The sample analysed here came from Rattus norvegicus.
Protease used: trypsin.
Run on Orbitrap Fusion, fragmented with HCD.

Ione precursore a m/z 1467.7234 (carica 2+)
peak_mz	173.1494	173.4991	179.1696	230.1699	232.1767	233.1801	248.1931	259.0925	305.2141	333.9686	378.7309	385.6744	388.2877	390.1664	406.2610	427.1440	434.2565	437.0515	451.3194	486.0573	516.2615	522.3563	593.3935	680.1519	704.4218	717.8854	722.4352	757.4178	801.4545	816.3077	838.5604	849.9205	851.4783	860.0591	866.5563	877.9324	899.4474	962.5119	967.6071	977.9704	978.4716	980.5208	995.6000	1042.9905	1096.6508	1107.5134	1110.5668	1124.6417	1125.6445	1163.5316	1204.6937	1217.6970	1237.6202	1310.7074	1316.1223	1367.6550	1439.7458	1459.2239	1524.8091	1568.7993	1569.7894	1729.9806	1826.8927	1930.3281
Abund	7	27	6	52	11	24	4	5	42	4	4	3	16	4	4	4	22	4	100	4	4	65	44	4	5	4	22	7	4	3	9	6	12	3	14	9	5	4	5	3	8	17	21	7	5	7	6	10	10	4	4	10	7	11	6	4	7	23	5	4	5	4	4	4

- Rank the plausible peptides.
  * [+304.2071]-EK[+304.2071]EEGEEEEGAEEEEAAK[+304.2071] | 99%

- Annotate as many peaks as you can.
  y(1)+ = 451.3194, y(2)+ = 522.3563, y(3)+ = 593.3935, intact tag = 305.2141, p-NH3++ = 1459.2239, b(1)+ = 434.2565, y(4)+ = 722.4352, b(3)+ = 995.6000, y(6)+ = 980.5208, b(2)+ = 866.5563, y(5)+ = 851.4783, b(6)+ = 1310.7074, b(4)+ iso1 = 1125.6445, b(4)+ = 1124.6417, b(10)++ = 877.9324, a(2)+ = 838.5604, b(12)++ iso1 = 978.4716, y(9)+ = 1237.6202, b(7)+ = 1439.7458, a(4)+ = 1096.6508, b(8)+ iso1 = 1569.7894, a(3)+ = 967.6071, y(4)-H2O+ = 704.4218, EE internal = 259.0925, a(1)+ = 406.2610, b(8)+ = 1568.7993, y(6)-H2O+ = 962.5119, b(12)++ = 977.9704

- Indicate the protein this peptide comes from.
  Neurofilament light polypeptide (Nefl, P19527), residues 483 to 500.

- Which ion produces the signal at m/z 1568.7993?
  m/z 1568.7993 is identified as b(8)+, representing the first 8 residues (EKEEGEEE), charge 1+.

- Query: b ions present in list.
  b1, b2, b3, b4, b6, b7, b8, b10 and b12.